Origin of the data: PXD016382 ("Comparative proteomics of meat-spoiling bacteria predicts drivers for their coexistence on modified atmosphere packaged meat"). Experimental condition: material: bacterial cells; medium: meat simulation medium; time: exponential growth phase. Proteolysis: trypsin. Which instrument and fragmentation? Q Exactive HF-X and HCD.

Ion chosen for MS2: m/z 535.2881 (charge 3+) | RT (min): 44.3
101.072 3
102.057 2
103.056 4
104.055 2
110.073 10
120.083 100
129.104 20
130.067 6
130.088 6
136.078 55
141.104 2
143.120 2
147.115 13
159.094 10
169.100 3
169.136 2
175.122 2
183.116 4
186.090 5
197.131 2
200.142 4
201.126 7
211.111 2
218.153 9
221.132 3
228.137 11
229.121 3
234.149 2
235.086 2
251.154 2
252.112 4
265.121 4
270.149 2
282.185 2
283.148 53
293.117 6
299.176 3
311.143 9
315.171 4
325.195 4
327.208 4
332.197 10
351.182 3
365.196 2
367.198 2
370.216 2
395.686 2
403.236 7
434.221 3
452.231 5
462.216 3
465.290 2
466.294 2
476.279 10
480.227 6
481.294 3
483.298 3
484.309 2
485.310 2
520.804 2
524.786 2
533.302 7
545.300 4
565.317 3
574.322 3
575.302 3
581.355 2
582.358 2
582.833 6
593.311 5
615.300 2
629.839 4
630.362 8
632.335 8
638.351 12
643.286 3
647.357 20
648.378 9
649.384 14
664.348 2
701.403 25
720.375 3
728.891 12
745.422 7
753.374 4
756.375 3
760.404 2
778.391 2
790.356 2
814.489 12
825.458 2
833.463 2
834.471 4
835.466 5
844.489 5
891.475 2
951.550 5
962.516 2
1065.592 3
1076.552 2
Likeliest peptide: FYEVNHIANLANAK, 99%
Modified residues: none; Theoretical neutral mass: 1602.8154 Da; Mass error: +16.8 ppm; Intensity explained: 73%; Bonds covered: 12 of 13; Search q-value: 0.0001; Protein: Glycoside hydrolase family 1 protein (RAK27_02390, A0AAW9JXT4); Taxon: Carnobacterium maltaromaticum; Observed mass: 1602.842 Da; Order taken from the database: N9-L10
Fragment matches: 120.083 immonium F | 136.078 immonium Y | 283.148 a2 | 701.403 y7 | 129.104 y1-H2O | 647.357 y12++ | 147.115 y1 | 814.489 y8 | 638.351 y12-H2O++ | 728.891 y13++ | 228.137 int NL | 110.073 immonium H | 332.197 y3 | 476.279 y9++ | 218.153 y2 | 311.143 b2 | 630.362 y6 | 201.126 y2-NH3 | 403.236 y4 | 533.302 y10++ | 480.227 int EVNH | 293.117 int YE | 130.088 y1-NH3 | 582.833 y11++ | 186.090 int AN | 951.550 y9 | 452.231 b7++ | 252.112 int NH | 200.142 y2-H2O | 265.121 int YE-CO | 315.171 y3-NH3 | 351.182 int VNH | 574.322 y11-NH3++ | 720.375 y13-NH3++ | 1065.592 y10 | 299.176 int IAN | 229.121 int EV | 211.111 int EV-H2O | 790.356 b6 | 365.196 int NHI | 524.786 y10-NH3++ | 370.216 int ANLA | 102.057 immonium E | 251.154 int HI | 395.686 b6++